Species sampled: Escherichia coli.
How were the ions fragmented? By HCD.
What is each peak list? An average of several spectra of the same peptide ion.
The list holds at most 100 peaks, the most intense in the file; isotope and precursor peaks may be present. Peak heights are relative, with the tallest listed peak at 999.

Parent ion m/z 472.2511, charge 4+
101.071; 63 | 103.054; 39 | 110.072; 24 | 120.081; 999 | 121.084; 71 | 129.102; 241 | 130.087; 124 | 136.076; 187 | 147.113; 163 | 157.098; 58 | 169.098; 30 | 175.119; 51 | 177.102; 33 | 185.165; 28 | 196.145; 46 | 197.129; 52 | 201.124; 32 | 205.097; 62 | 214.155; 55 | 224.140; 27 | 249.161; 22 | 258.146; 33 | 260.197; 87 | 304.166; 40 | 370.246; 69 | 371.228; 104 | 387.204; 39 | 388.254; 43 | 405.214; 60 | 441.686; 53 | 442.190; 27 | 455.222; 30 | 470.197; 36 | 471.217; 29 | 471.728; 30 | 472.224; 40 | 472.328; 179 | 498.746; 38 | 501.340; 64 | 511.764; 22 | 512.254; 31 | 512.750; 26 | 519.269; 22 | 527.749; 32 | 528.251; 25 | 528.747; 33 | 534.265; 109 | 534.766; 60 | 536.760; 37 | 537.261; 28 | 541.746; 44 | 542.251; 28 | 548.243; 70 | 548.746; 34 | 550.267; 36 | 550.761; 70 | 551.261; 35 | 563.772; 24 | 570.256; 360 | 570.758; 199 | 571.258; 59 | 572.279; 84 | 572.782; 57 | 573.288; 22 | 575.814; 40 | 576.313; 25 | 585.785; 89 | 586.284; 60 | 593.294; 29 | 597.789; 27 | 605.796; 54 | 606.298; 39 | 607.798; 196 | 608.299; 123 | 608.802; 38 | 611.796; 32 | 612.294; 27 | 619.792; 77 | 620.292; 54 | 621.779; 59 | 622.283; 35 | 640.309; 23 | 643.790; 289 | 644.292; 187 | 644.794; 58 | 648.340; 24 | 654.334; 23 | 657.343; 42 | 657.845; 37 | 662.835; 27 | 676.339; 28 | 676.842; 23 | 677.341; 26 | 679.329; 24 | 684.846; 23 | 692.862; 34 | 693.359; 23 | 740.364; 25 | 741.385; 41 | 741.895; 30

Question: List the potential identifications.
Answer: FGVTPAYLVNADVIQIK with a potassium ion in place of a proton (+37.956 Da); the site is not settled [near certain]

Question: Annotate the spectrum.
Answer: 101.071 Q immonium, 120.081 F immonium, 121.084 F immonium+i, 129.102 y1-H2O, 130.087 y1-NH3, 136.076 Y immonium, 147.113 y1, 177.102 a2, 205.097 b2, 258.146 GVT internal, 260.197 y2, 304.166 b3, 370.246 y3-H2O, 371.228 y3-NH3, 387.204 b4-H2O, 388.254 y3, 405.214 b4, 501.340 y4, 519.269 y9(2+), 575.814 y10(2+), 576.313 y10(2+)+i, 648.340 y11-H2O(2+), 657.343 y11(2+), 657.845 y11(2+)+i, 692.862 y12(2+), 693.359 y12(2+)+i, 741.385 y13(2+), 741.895 y13(2+)+i